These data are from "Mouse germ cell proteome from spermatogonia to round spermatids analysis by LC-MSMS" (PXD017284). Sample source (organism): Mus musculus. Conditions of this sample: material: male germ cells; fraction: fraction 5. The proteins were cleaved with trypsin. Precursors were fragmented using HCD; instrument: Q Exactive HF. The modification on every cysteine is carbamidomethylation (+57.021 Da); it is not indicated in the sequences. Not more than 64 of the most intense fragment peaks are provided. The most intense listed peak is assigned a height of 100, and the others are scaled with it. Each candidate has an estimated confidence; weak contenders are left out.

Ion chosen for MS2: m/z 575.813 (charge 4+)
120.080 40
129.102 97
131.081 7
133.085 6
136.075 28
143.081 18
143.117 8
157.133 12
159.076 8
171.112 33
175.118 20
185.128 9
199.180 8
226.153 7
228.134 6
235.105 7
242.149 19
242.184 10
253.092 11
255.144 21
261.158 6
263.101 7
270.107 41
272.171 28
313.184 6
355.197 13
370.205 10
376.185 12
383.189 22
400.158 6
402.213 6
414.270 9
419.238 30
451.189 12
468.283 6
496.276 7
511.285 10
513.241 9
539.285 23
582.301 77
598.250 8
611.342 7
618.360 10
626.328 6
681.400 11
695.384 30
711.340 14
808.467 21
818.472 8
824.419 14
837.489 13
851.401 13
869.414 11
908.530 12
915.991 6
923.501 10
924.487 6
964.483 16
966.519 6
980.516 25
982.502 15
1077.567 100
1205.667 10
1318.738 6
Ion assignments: 175.12 [y1]; 272.17 [y2]; 419.24 [y3]; 582.30 [y4]; 695.38 [y5]; 808.47 [y6]; 923.50 [y7]; 980.52 [y8]; 1077.57 [y9]; 539.29 [y9++]; 1205.67 [y10]; 1318.74 [y11]; 915.99 [y15++]; 966.52 [y16++]; 171.11 [b2]; 869.41 [b8]; 982.50 [b9]; 255.14 [y2-NH3]; 402.21 [y3-NH3]; 851.40 [b8-H2O]; 964.48 [b9-H2O]; 143.12 [a2]; 131.08 [int GT-CO]; 159.08 [int GT]; 226.15 [int KP]; 235.11 [int DF-CO]; 242.18 [int LK]; 253.09 [int HD]; 261.16 [int FL]; 263.10 [int DF]; 270.11 [int PGD]; 376.19 [int DFL]; 383.19 [int PGDL]; 400.16 [int HDF]; 451.19 [int PTHD]; 496.28 [int PGDLL]; 513.24 [int HDFL]; 711.34 [int PTHDFL]; 120.08 [immonium F]; 136.08 [immonium Y]
Putative IDs:
- IGTPTHDFLLKPGDLLYFPR (0.99)
Modified residues: none
Molecular formula: C110H166N26O28
Monoisotopic mass: 2299.2365 Da
Share of listed intensity explained: 70%
Bond coverage: 15 of 19
Source protein: Ribosomal oxygenase 2 (Riox2, Q8CD15)
Position in protein: 217-236
Species: Mus musculus
Precursor neutral mass: 2299.223 Da
Residues the ladder does not order: I1-G2, T3-P4, H6-F8